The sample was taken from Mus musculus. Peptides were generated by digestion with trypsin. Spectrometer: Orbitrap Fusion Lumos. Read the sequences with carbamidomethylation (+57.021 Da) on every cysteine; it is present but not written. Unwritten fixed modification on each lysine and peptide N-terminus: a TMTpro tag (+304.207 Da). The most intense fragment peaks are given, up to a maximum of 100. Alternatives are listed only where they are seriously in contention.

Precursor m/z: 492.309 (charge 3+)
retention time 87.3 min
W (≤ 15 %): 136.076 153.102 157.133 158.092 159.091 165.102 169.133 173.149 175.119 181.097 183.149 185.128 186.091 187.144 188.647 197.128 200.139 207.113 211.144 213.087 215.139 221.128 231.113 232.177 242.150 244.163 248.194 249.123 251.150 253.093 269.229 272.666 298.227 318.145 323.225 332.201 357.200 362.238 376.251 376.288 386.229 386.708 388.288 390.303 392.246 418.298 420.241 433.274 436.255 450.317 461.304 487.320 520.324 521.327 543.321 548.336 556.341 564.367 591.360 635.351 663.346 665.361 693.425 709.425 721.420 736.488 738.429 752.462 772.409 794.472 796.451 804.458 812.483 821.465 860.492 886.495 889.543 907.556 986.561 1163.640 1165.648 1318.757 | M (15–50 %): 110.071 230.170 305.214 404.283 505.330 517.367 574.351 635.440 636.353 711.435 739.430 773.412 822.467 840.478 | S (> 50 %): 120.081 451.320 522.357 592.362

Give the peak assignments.
y(1) (451.320); y(2) (522.357); y(3) (635.440); y(4) (736.488); b(1) (404.283); b(2) (505.330); b(3) (592.362); b(4) (739.430); b(5) (840.478); y(5)-H2O^2 (433.274); b(2)-H2O (487.320); b(3)-H2O (574.351); b(4)-H2O (721.420); b(5)-H2O (822.467); a(1) (376.288); a(3) (564.367); a(4) (711.435); a(5) (812.483); int(LA-CO) (157.133); int(LA) (185.128); int(TL-CO) (187.144); int(TL-H2O) (197.128); int(TL) (215.139); int(FT-CO) (221.128); int(FT-H2O) (231.113); int(FT) (249.123); imm. F (120.081); whole tag (305.214)

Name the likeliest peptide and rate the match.
* VTSFTLAK	0.99

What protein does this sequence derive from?
Putative phospholipase B-like 2 (Plbd2, Q3TCN2), residues 540 to 547.